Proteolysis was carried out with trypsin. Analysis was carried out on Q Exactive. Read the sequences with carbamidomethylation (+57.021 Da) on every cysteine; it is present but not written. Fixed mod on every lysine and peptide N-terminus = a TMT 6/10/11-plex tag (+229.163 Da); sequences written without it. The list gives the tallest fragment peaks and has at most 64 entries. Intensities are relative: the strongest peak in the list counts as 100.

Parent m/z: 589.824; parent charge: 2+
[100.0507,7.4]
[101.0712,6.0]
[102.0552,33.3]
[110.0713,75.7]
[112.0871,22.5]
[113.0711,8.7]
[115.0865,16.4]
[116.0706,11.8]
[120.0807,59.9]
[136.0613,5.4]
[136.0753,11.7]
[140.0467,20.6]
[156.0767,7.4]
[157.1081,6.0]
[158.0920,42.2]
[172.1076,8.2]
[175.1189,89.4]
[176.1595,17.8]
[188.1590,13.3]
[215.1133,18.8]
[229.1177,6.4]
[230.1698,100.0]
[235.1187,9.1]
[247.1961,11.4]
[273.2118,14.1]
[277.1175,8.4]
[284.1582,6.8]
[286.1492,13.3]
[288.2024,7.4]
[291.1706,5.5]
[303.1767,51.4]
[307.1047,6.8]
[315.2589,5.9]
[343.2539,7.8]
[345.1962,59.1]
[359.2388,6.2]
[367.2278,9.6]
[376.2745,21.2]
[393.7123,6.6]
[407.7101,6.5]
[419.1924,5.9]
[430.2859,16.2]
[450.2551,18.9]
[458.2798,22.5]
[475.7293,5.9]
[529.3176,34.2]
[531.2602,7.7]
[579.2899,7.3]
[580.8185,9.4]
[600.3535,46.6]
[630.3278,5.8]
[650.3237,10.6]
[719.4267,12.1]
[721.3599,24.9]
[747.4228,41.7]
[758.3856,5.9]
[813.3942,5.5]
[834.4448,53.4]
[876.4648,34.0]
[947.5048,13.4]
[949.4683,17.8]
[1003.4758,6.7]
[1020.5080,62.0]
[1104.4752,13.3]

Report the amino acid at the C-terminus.
R, arginine.

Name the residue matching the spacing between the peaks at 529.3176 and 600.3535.
The gap amounts to 71.0359; the matching residue is alanine (A) at residue mass 71.0371.

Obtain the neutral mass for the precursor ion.
1177.633 Da, obtained as 2 × (m/z − 1.00728).

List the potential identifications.
#1 DIAAFEAGR | near certain

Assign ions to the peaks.
175.1189: y1 | 303.1767: y3 | 579.2899: y5 | 650.3237: y6 | 721.3599: y7 | 834.4448: y8 | 345.1962: b1 | 458.2798: b2 | 529.3176: b3 | 600.3535: b4 | 747.4228: b5 | 876.4648: b6 | 947.5048: b7 | 157.1081: y1-H2O | 158.0920: y1-NH3 | 215.1133: y2-NH3 | 286.1492: y3-NH3 | 430.2859: a2 | 719.4267: a5 | 580.8185: precursor-H2O^2 | 277.1175: internal-FE | 419.1924: internal-AAFE | 102.0552: imm E | 112.0871: imm R-NH3 | 120.0807: imm F | 230.1698: intact tag

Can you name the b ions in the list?
b1, b2, b3, b4, b5, b6 and b7.

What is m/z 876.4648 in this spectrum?
The m/z 876.4648 peak is b6, meaning the first 6 residues (DIAAFE), charge 1+.